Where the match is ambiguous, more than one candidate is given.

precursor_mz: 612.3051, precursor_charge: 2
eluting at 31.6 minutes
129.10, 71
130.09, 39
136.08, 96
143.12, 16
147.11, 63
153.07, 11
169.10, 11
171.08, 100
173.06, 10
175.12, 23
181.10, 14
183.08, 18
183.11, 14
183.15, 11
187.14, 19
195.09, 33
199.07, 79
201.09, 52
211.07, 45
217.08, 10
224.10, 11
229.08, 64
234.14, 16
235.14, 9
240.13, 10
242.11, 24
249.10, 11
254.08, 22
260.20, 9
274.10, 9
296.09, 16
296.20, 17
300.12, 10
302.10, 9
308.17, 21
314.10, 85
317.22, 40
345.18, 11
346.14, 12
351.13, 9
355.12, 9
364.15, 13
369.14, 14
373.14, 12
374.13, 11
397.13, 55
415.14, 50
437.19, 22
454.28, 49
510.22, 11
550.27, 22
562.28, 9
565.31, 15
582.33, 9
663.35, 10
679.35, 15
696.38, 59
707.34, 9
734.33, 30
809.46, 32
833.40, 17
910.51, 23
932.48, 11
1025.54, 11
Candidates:
* (+26)-DGDTLNQHGIK (probable)
Precursor mass error: +1.2 ppm
Explained intensity: 56%
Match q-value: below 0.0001
Source protein: Ubiquilin-4 (UBQLN4, Q9NRR5)
Protein positions: 63-73
Taxon: Homo sapiens
Precursor neutral mass: 1222.596 Da
Residues whose order the peaks leave open: D1-G2
Fragment annotation: y1 at 147.11, y2 at 260.20, y3 at 317.22, y4 at 454.28, y5 at 582.33, y6 at 696.38, y7 at 809.46, y8 at 910.51, y9 at 1025.54, b2 at 199.07, b3 at 314.10, b4 at 415.14, y1-H2O at 129.10, y1-NH3 at 130.09, y5-NH3 at 565.31, y6-NH3 at 679.35, b3-H2O at 296.09, b4-H2O at 397.13, b5-H2O at 510.22, a2 at 171.08, GD internal at 173.06, HG internal at 195.09, DT internal at 217.08, GDT internal at 274.10, HGI internal at 308.17, NQHG internal at 437.19

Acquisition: Sample: Homo sapiens. The sample: strain: OCI-AML5; material: cells. Digestion was done with trypsin. Mass spectrometer: Q Exactive HF. Fragmentation method: HCD.